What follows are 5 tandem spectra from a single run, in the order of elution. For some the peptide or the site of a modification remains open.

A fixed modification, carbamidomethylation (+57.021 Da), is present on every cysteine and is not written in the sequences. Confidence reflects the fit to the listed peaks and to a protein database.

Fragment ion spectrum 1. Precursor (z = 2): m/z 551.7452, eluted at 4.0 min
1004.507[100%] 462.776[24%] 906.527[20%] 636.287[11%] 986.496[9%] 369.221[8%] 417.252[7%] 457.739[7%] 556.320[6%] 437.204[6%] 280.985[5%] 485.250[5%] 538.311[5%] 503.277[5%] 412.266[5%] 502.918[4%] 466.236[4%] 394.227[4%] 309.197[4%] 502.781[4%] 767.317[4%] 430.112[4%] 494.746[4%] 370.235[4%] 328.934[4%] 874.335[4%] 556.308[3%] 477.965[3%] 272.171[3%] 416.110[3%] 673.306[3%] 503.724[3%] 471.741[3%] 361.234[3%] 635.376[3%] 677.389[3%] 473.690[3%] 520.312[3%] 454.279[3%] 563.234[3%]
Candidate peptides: {"T[Phospho]KSRT[Phospho]PPR": "40%", "TKS[Phospho]RT[Phospho]PPR": "35%", "T[Phospho]KS[Phospho]RTPPR": "10%"}
Source protein: Serine/arginine repetitive matrix protein 2 (SRRM2, Q9UQ35)
Taxon: Homo sapiens
Annotation under the best match: 272.171 y2 | 369.221 y3 | 636.287 b5-H3PO4

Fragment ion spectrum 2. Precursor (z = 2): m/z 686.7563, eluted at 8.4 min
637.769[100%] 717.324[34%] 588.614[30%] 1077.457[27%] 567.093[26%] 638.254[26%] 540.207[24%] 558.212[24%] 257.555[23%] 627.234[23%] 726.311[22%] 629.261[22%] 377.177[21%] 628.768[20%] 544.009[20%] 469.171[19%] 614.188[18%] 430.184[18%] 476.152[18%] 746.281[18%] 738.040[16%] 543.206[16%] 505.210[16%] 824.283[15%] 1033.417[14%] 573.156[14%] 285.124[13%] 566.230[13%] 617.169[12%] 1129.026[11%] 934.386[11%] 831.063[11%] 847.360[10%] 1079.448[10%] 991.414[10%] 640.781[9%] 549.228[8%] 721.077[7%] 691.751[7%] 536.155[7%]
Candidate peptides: {"GSASGS[Phospho]EPAGDSDR": "30%", "GS[Phospho]ASGSEPAGDSDR": "15%", "GSAS[Phospho]GSEPAGDSDR": "10%", "another sequence or form": "45%"}
Annotation under the best match: 377.177 y3 | 549.228 y5 | 717.324 y7 | 824.283 b9 | 285.124 b4-H2O | 558.212 b7-H3PO4 | 726.311 b9-H3PO4 | 637.769 parent-H3PO4++ | 543.206 internal PAGDSD

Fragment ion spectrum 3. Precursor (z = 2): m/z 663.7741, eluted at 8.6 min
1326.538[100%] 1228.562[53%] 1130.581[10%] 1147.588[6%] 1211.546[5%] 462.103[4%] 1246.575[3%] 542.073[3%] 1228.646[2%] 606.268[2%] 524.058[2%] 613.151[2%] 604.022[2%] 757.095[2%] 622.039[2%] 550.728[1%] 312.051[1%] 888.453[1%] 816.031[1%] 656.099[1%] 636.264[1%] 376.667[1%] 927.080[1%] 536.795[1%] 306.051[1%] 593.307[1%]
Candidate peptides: {"S[Phospho]RSRS[Phospho]PAYSR": "30%", "SRS[Phospho]RS[Phospho]PAYSR": "20%", "another sequence or form": "50%"}
Annotation under the best match: 593.307 y5 | 636.264 b5-H3PO4 | 1326.538 parent

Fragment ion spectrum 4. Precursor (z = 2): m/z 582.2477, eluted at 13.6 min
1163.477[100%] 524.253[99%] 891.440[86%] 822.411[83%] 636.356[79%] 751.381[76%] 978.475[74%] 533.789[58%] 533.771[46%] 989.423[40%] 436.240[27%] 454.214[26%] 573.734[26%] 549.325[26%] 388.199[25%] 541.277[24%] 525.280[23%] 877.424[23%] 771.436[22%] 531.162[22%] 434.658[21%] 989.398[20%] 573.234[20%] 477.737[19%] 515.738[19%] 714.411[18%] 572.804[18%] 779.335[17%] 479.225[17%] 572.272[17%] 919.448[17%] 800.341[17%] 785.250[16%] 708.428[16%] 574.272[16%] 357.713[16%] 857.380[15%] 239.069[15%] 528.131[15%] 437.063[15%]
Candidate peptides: {"SSS[Phospho]ADSLSTTK": "85%", "S[Phospho]SSADSLSTTK": "10%"}
Precursor error: +4.6 ppm
Share of listed intensity explained: 49%
Backbone bonds with an ion: 6 of 10
Source protein: Exonuclease 1 (EXO1, Q9UQ84)
Taxon: Homo sapiens
Order not fixed by the main ion series: S8-K11
Annotation under the best match: 436.240 y4 | 549.325 y5 | 636.356 y6 | 751.381 y7 | 822.411 y8 | 989.423 y9 | 528.131 b5 | 891.440 y9-H3PO4 | 978.475 y10-H3PO4 | 573.234 parent-H2O++ | 573.734 parent-NH3++ | 1163.477 parent

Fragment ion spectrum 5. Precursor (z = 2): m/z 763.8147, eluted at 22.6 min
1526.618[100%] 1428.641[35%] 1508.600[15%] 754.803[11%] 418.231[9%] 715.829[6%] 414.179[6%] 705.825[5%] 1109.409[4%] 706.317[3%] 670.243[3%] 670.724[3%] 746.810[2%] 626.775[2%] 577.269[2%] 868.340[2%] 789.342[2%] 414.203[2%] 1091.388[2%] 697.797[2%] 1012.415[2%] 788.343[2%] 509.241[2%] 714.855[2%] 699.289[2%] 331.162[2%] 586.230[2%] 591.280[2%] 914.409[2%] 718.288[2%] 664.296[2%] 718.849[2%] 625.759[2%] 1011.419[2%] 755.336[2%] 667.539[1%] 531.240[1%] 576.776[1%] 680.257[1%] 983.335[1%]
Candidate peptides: {"EFHLNES[Phospho]GDPSSK": "90%"}
Precursor error: +4.1 ppm
Share of listed intensity explained: 58%
Backbone bonds with an ion: 4 of 12
Order not fixed by the main ion series: L4-D9, P10-K13
Annotation: 418.231 y4 | 625.759 y11++ | 699.289 y12++ | 414.179 b3 | 1109.409 b9 | 788.343 y8-H3PO4 | 983.335 y9-NH3 | 576.776 y11-H3PO4++ | 1011.419 b9-H3PO4 | 1091.388 b9-H2O | 754.803 parent-H2O++ | 1526.618 parent | 1012.415 b9-H3PO4 13C

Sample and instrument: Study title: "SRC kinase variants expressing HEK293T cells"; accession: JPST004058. The specimen is from Homo sapiens. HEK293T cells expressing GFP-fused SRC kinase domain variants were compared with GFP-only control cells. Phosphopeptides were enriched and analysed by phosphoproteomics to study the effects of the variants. Lysate digested with EasyPep Mini kit; phosphopeptides enriched with High-Select TiO2 kit; LC-MS/MS. Experimental condition: strain: HEK293T; material: cell lysate; extract: TiO2 phosphopeptide enrichment; genotype: GFP only (control). The digest was prepared with trypsin.